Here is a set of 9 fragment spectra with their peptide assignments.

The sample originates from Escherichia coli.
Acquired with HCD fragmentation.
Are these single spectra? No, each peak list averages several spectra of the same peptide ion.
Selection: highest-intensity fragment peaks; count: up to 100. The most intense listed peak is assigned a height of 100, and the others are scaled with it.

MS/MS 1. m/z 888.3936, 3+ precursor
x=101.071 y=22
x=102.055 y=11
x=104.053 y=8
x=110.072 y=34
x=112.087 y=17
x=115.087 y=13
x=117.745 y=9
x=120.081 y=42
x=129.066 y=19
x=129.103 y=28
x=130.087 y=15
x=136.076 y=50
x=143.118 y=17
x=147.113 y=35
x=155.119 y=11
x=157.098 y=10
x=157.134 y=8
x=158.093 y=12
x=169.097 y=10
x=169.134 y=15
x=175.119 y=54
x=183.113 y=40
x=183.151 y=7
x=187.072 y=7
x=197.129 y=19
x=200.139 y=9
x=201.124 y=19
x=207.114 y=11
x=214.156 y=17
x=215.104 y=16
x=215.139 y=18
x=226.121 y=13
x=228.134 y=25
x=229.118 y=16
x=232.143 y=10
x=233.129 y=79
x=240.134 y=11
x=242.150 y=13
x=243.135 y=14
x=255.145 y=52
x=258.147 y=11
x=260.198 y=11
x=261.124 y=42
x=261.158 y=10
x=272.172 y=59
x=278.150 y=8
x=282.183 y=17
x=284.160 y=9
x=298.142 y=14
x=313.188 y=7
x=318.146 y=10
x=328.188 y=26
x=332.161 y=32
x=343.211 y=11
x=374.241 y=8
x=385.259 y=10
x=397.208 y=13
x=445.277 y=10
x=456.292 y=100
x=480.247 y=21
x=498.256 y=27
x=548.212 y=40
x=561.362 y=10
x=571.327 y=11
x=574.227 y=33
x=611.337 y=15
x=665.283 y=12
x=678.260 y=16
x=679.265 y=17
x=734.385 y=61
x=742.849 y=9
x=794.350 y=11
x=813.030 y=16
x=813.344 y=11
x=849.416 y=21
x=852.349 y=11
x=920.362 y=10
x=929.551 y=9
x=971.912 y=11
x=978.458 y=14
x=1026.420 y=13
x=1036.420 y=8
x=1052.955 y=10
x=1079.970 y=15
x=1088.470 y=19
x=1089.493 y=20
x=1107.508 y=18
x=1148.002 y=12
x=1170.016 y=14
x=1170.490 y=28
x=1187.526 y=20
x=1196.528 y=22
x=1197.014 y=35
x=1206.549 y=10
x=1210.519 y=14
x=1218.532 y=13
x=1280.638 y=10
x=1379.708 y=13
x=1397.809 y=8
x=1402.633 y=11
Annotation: {"175.119": "y1", "272.172": "y2", "385.259": "y3", "456.292": "y4", "571.327": "y5", "734.385": "y6", "849.416": "y7", "978.458": "y8", "1107.508": "y9", "679.265": "y11^2+", "1052.955": "y18^2+", "1088.470": "y19^2+", "1170.016": "y20^2+", "1218.532": "y21^2+", "129.066": "b2", "228.134": "b3", "158.093": "y1-NH3", "255.145": "y2-NH3", "1089.493": "y9-H2O", "1079.970": "y19-NH3^2+", "101.071": "a2", "200.139": "a3", "282.183": "internal-AIP", "332.161": "internal-PYA", "397.208": "internal-DAIP", "102.055": "E immonium", "112.087": "R-NH3 immonium", "136.076": "Y immonium"}
Peptide: GAVPYAYTANLGQPDEEDYDAIPR plus a potassium ion in place of a proton (+37.956 Da), site not determined
Estimated confidence: near certain
Protein's organism: Escherichia coli

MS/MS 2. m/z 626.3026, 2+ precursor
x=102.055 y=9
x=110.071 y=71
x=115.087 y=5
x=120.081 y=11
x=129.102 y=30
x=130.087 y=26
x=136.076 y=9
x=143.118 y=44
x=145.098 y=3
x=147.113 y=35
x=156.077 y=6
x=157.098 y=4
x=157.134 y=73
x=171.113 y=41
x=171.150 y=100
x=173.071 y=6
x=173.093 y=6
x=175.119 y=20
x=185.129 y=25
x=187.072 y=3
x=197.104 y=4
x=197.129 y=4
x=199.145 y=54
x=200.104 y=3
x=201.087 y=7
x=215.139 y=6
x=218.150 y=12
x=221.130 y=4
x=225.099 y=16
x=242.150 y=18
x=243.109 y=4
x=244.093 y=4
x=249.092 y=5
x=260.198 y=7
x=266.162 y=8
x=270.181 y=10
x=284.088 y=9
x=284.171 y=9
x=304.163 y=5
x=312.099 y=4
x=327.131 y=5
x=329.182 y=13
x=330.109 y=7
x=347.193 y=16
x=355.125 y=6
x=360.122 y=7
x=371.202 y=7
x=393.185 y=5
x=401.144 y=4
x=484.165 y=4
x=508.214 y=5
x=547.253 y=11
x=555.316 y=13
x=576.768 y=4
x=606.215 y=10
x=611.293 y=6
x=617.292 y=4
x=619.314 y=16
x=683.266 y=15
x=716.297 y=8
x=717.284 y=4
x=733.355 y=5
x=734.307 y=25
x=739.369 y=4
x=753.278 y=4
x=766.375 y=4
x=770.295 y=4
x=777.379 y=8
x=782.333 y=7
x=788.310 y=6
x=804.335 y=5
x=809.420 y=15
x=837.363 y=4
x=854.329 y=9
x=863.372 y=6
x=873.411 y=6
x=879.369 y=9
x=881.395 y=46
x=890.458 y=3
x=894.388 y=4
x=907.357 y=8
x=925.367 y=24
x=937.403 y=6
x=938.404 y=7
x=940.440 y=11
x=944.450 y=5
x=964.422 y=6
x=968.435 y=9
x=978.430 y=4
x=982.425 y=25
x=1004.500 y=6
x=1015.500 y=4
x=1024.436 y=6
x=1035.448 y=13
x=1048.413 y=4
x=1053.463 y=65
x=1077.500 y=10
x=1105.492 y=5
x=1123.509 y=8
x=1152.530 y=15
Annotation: {"147.113": "y1", "284.171": "y2", "371.202": "y3", "508.214": "y4", "734.307": "y6", "982.425": "y8", "1053.463": "y9", "1152.530": "y10", "576.768": "y10^2+", "199.145": "b2", "270.181": "b3", "881.395": "b8", "968.435": "b9", "1105.492": "b10", "129.102": "y1-H2O", "130.087": "y1-NH3", "266.162": "y2-H2O", "716.297": "y6-H2O", "717.284": "y6-NH3", "964.422": "y8-H2O", "1035.448": "y9-H2O", "171.150": "a2", "940.440": "a9", "1077.500": "a10", "617.292": "prec-H2O^2+", "143.118": "internal-VA-CO", "145.098": "internal-AT-CO", "171.113": "internal-VA", "173.093": "internal-AT", "197.104": "internal-SH-CO", "225.099": "internal-SH", "102.055": "E immonium", "110.071": "H immonium", "120.081": "F immonium"}
Peptide: VVATFPEDSHK with a sodium ion in place of a proton (+21.982 Da) (unlocalised)
Estimated confidence: near certain
Protein's organism: Escherichia coli

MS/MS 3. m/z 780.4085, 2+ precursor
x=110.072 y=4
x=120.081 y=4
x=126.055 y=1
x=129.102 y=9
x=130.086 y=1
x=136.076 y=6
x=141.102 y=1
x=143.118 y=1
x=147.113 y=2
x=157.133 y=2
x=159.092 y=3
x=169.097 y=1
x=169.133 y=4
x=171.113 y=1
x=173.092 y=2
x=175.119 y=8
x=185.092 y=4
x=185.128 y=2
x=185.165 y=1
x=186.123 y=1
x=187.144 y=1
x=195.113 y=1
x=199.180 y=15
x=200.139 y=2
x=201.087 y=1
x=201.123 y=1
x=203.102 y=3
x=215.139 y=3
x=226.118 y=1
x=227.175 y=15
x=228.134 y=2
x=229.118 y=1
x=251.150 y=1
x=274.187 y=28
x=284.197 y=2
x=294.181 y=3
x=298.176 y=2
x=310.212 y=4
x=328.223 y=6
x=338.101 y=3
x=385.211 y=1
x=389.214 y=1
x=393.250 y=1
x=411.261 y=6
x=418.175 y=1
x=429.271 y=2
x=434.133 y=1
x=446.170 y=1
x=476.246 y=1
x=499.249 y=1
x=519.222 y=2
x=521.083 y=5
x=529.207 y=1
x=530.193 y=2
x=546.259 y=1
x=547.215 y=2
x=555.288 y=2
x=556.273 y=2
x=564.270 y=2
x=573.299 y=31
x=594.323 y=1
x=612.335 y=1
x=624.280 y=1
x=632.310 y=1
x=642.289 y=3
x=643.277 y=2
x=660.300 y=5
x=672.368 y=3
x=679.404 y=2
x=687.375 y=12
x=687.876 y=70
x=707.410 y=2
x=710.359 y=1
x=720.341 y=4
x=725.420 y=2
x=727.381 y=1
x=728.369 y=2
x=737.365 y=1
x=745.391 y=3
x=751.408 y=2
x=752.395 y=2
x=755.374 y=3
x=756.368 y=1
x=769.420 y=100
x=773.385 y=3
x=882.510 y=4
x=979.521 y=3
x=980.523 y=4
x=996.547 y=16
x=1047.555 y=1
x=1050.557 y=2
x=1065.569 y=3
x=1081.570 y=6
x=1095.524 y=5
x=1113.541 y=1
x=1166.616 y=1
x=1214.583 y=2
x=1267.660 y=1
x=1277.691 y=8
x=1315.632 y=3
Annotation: {"175.119": "y1", "274.187": "y2", "389.214": "y3", "476.246": "y4", "573.299": "y5", "672.368": "y6", "769.420": "y7", "385.211": "y7^2+", "882.510": "y8", "996.547": "y9", "227.175": "b2", "328.223": "b3", "429.271": "b4", "564.270": "b5", "555.288": "y5-H2O", "556.273": "y5-NH3", "751.408": "y7-H2O", "752.395": "y7-NH3", "979.521": "y9-NH3", "1113.541": "y10-H2O", "1214.583": "y11-H2O", "1315.632": "y12-H2O", "310.212": "b3-H2O", "411.261": "b4-H2O", "546.259": "b5-H2O", "660.300": "b6-H2O", "773.385": "b7-H2O", "199.180": "a2", "185.092": "internal-PS", "187.144": "internal-LT-CO", "200.139": "internal-NI-CO", "203.102": "internal-TT", "215.139": "internal-LT", "228.134": "internal-NI", "294.181": "internal-PVP", "338.101": "internal-TTC(+31.99)"}
Peptide: LLTTC(+31.99)NIPVPSDVR
Estimated confidence: near certain
Theoretical neutral mass: 1558.8025 Da; Backbone bonds with an ion: 12 of 13; Protein's organism: Escherichia coli; Order not fixed by the main ion series: none

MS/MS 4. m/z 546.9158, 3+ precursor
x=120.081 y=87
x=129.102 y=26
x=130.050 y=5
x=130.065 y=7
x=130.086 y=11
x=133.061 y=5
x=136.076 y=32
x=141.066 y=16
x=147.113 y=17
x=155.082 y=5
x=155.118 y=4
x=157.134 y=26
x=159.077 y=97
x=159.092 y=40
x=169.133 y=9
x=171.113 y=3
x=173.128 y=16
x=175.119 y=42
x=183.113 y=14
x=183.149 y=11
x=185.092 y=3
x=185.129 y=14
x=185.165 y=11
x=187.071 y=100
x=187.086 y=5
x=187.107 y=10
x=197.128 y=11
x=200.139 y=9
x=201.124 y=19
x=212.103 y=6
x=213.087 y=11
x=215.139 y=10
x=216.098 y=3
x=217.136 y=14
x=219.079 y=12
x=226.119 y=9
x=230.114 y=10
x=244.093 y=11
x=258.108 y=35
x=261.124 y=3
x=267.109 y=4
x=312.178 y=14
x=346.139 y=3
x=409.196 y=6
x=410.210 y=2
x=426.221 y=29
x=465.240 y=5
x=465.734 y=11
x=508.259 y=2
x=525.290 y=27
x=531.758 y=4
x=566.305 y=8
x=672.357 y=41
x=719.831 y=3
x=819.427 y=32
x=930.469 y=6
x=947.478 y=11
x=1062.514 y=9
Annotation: {"175.119": "y1", "312.178": "y2", "426.221": "y3", "525.290": "y4", "672.357": "y5", "819.427": "y6", "947.478": "y7", "1062.514": "y8", "531.758": "y8^2+", "187.071": "b2", "258.108": "b3", "409.196": "y3-NH3", "508.259": "y4-NH3", "465.734": "y7-NH3^2+", "159.077": "a2", "230.114": "a3", "157.134": "internal-AL-CO", "173.128": "internal-LS-CO", "183.113": "internal-LS-H2O", "185.129": "internal-AL", "201.124": "internal-LS", "216.098": "internal-DQ-CO", "244.093": "internal-DQ", "120.081": "F immonium"}
Peptide: DAALSC(+15.99)DQFFVNHR
Estimated confidence: near certain
Theoretical neutral mass: 1637.7256 Da; Backbone bonds with an ion: 10 of 13; Protein's organism: Escherichia coli; Order not fixed by the main ion series: D1-A2, L4-C6

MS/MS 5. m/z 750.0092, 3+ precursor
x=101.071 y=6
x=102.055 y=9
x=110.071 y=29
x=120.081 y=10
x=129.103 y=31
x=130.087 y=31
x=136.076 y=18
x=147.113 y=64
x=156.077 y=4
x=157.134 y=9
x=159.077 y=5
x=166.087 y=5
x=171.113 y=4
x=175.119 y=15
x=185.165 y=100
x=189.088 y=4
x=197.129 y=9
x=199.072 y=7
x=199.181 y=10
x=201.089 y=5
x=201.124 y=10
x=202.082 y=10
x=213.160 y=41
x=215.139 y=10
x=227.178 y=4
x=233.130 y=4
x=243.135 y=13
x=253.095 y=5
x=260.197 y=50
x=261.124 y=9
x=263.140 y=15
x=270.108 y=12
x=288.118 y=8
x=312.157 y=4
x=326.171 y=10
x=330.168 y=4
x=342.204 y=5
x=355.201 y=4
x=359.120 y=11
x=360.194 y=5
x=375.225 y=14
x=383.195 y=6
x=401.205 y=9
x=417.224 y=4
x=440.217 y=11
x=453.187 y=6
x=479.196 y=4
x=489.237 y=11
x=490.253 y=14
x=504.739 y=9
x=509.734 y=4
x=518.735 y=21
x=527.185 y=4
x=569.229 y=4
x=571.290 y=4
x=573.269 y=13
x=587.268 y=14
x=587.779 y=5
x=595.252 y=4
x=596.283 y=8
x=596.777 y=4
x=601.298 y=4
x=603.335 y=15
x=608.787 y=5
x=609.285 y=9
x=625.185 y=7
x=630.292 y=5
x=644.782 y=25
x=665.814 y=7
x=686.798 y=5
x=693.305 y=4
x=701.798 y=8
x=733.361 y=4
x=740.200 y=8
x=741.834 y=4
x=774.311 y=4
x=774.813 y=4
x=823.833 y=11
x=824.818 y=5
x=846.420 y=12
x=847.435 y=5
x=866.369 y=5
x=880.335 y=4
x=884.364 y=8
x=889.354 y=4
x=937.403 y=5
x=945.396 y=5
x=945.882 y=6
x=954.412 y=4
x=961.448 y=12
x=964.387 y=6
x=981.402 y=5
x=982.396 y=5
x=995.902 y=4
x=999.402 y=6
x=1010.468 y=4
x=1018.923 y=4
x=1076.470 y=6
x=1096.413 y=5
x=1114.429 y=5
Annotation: {"147.113": "y1", "260.197": "y2", "375.225": "y3", "490.253": "y4", "603.335": "y5", "846.420": "y8", "961.448": "y9", "213.160": "b2", "587.268": "b11^2+", "701.798": "b13^2+", "937.403": "b18^2+", "129.103": "y1-H2O", "130.087": "y1-NH3", "185.165": "a2", "359.120": "internal-DGAD", "102.055": "E immonium", "110.071": "H immonium", "587.779": "b11^2+ isotope", "847.435": "y8 isotope"}
Peptide: VLESAIANAEHNDGADIDDLK plus a potassium ion in place of a proton (+37.956 Da), site not determined
Estimated confidence: very likely
Protein's organism: Escherichia coli

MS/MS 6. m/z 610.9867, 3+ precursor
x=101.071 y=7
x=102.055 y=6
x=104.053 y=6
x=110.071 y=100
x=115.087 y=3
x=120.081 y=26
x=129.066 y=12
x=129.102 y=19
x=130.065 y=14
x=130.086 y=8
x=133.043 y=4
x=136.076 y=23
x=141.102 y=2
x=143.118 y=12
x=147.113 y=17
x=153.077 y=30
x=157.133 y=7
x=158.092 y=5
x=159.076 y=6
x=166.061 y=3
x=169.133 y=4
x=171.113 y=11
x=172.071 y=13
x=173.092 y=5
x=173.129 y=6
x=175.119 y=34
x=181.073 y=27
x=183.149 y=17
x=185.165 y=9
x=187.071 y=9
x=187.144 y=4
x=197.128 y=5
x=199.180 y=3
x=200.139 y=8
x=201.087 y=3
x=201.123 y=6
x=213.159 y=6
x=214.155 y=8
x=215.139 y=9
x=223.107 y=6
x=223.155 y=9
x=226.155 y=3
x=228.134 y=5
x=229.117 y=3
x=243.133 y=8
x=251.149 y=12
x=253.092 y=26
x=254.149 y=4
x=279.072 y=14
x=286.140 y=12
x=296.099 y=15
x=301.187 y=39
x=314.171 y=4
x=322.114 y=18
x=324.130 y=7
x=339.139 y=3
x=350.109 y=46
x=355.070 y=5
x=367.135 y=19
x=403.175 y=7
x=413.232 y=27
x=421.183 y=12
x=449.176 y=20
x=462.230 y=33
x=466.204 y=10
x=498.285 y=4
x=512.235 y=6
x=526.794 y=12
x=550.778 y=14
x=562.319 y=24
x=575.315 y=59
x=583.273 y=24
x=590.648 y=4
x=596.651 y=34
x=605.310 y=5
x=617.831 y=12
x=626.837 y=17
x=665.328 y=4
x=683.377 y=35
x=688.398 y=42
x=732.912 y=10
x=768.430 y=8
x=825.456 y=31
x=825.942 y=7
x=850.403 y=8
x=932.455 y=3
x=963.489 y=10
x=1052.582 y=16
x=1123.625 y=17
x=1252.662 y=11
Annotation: {"175.119": "y1", "462.230": "y4", "575.315": "y5", "688.398": "y6", "825.456": "y7", "413.232": "y7^2+", "498.285": "y9^2+", "1052.582": "y10", "526.794": "y10^2+", "1123.625": "y11", "562.319": "y11^2+", "1252.662": "y12", "626.837": "y12^2+", "683.377": "y13^2+", "732.912": "y14^2+", "768.430": "y15^2+", "825.942": "y16^2+", "181.073": "b1", "296.099": "b2", "367.135": "b3", "466.204": "b4", "158.092": "y1-NH3", "223.107": "y4-NH3^2+", "617.831": "y12-H2O^2+", "153.077": "a1", "339.139": "a3", "605.310": "prec-NH3^3+", "101.071": "internal-AG-CO", "129.066": "internal-AG", "143.118": "internal-AV-CO", "159.076": "internal-GT", "171.113": "internal-AV", "173.092": "internal-EA-CO", "185.165": "internal-VL-CO", "187.071": "internal-DA", "201.087": "internal-EA", "213.159": "internal-VL", "215.139": "internal-LE-CO", "223.155": "internal-LH-CO", "228.134": "internal-GGL", "243.133": "internal-LE", "251.149": "internal-LH", "286.140": "internal-DAV", "314.171": "internal-LEA", "102.055": "E immonium", "110.071": "H immonium"}
Peptide: (+43.01)-HDAVLEAGGLHIIGTER
Estimated confidence: near certain
Theoretical neutral mass: 1829.9384 Da; Backbone bonds with an ion: 13 of 16; Protein's organism: Escherichia coli; Order not fixed by the main ion series: G9-L10, G14-E16

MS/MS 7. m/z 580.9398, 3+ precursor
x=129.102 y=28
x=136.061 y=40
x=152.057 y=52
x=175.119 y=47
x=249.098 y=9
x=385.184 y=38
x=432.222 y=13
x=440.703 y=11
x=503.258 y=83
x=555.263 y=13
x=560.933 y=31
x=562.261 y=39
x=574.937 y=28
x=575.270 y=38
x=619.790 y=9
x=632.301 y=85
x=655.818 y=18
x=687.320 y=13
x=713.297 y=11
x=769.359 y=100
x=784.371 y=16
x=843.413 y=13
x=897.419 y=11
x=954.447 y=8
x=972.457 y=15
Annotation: {"175.119": "y1", "432.222": "y3", "503.258": "y4", "632.301": "y5", "769.359": "y6", "385.184": "y6^2+", "897.419": "y7", "562.261": "b4", "972.457": "b7", "555.263": "b8^2+", "619.790": "b9^2+", "440.703": "y7-NH3^2+", "954.447": "b7-H2O", "574.937": "prec-H2O^3+", "575.270": "prec-NH3^3+"}
Peptide: RFEEHL(+31.99)QHEAQER
Estimated confidence: near certain
Theoretical neutral mass: 1739.7976 Da; Backbone bonds with an ion: 7 of 12; Protein's organism: Escherichia coli; Order not fixed by the main ion series: R1-E4, H5-L6, Q11-E12

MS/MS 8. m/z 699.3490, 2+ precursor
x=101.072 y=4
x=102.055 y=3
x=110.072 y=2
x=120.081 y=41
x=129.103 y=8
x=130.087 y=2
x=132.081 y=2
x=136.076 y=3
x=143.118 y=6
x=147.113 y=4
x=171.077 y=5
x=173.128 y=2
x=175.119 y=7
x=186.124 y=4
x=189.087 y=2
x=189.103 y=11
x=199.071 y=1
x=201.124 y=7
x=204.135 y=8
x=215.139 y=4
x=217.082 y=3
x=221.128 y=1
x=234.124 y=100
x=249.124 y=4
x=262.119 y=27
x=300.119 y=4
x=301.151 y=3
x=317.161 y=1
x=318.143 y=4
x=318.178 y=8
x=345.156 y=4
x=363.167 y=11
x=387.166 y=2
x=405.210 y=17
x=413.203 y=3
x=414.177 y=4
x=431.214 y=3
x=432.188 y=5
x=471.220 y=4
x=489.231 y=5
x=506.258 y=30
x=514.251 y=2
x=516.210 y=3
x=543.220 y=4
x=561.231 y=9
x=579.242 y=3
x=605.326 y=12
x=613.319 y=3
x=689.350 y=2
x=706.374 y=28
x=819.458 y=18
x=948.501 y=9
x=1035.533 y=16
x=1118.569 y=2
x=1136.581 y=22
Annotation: {"147.113": "y1", "204.135": "y2", "318.178": "y3", "405.210": "y4", "506.258": "y5", "605.326": "y6", "706.374": "y7", "819.458": "y8", "948.501": "y9", "1035.533": "y10", "1136.581": "y11", "262.119": "b2", "363.167": "b3", "579.242": "b5", "129.103": "y1-H2O", "130.087": "y1-NH3", "186.124": "y2-H2O", "301.151": "y3-NH3", "489.231": "y5-NH3", "689.350": "y7-NH3", "1118.569": "y11-H2O", "345.156": "b3-H2O", "432.188": "b4-H2O", "561.231": "b5-H2O", "234.124": "a2", "171.077": "internal-TS-H2O", "173.128": "internal-TV-CO", "189.087": "internal-TS", "199.071": "internal-SE-H2O", "201.124": "internal-TV", "215.139": "internal-IT", "217.082": "internal-SE", "221.128": "internal-FT-CO", "249.124": "internal-FT", "431.214": "internal-TSEI", "102.055": "E immonium", "120.081": "F immonium"}
Peptide: (+57.02)-GFTSEITVTSNGK
Estimated confidence: near certain
Theoretical neutral mass: 1396.6834 Da; Backbone bonds with an ion: 11 of 12; Protein's organism: Escherichia coli; Order not fixed by the main ion series: G1-F2

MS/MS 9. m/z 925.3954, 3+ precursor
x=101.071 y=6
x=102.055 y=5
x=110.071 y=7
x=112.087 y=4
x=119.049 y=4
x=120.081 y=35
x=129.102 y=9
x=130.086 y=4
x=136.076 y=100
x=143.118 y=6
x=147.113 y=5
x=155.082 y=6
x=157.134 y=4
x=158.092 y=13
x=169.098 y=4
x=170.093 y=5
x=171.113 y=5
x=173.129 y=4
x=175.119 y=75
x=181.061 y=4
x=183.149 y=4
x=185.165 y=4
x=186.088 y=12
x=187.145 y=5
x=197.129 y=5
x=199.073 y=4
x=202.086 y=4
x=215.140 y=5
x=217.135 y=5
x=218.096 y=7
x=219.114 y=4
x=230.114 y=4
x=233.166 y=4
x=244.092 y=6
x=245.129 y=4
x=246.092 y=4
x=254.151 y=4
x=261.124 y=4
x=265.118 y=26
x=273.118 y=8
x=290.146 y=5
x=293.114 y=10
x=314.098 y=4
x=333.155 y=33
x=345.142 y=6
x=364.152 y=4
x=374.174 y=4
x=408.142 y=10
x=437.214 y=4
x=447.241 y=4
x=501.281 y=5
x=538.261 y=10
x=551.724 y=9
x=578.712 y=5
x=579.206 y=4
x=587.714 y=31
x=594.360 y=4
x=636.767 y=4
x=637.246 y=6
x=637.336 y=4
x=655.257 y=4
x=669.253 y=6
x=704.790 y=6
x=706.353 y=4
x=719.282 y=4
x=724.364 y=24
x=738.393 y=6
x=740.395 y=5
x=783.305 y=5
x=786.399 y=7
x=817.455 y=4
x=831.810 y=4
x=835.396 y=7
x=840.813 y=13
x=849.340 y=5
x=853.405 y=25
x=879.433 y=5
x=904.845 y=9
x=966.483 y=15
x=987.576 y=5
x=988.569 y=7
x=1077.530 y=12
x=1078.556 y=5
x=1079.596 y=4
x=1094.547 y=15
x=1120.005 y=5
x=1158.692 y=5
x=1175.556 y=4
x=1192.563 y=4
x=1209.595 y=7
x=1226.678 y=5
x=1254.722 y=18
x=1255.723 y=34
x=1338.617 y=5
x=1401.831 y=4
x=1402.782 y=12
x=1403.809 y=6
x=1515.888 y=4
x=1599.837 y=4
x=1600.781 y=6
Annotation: {"175.119": "y1", "290.146": "y2", "437.214": "y3", "219.114": "y3^2+", "538.261": "y4", "637.336": "y5", "724.364": "y6", "853.405": "y7", "966.483": "y8", "1094.547": "y9", "1209.595": "y10", "1338.617": "y11", "293.114": "b2", "408.142": "b3", "158.092": "y1-NH3", "273.118": "y2-NH3", "261.124": "y4-NH3^2+", "706.353": "y6-H2O", "835.396": "y7-H2O", "1077.530": "y9-NH3", "1192.563": "y10-NH3", "719.282": "b6-H2O", "265.118": "a2", "143.118": "internal-LG-CO", "171.113": "internal-LG", "244.092": "internal-DQ", "364.152": "internal-TFD", "101.071": "Q immonium", "102.055": "E immonium", "112.087": "R-NH3 immonium", "120.081": "F immonium", "136.076": "Y immonium"}
Peptide: YEDESLNLGDYVEDQIESVTFDR, carrying a potassium ion in place of a proton (+37.956 Da) at an undetermined site
Estimated confidence: near certain
Protein's organism: Escherichia coli